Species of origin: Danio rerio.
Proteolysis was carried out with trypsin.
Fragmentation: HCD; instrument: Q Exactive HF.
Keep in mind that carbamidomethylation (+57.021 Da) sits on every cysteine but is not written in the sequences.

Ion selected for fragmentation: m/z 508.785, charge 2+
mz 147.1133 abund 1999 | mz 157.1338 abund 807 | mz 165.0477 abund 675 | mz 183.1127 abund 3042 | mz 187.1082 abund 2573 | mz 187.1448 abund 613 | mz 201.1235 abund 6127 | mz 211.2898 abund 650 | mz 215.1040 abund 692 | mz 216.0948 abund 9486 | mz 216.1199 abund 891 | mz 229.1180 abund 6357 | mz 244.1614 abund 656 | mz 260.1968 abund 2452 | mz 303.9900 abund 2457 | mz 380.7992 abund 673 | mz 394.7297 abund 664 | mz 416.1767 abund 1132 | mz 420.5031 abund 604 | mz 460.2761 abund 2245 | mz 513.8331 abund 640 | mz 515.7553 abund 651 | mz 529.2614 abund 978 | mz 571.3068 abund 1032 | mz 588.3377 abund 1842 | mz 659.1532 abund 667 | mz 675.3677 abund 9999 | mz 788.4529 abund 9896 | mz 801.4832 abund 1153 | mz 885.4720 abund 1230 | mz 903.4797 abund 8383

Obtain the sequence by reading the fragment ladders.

The precursor at m/z 508.785, charge 2+, has a neutral mass of 1015.555 Da.

y series (read from the C-terminus; start 19.018, water plus a proton):
y1 147.1133: +128.0955 = K
y2 260.1968: +113.0835 = L/I
y4 460.2761: +200.0793 = a gap consistent with A + E
y5 588.3377: +128.0616 = Q
y6 675.3677: +87.0300 = S
y7 788.4529: +113.0852 = L/I
y8 903.4797: +115.0268 = D
From the end of the y ladder to the whole peptide (MH+): 113.08 = L/I

From these steps alone: LDLSQ(200.0793 Da)LK. Each L may be isoleucine.

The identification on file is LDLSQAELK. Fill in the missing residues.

200.0793 Da is AE, whose residues add up to 200.080.
Whole peptide: calculated 1015.555 Da, measured 1015.555.

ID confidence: 0.99
Fragment matches: 147.1133 y1, 201.1235 a2, 229.1180 b2, 260.1968 y2, 394.7297 y7++, 416.1767 internal-SQAE, 460.2761 y4, 571.3068 y5-NH3, 588.3377 y5, 675.3677 y6, 788.4529 y7, 885.4720 y8-H2O, 903.4797 y8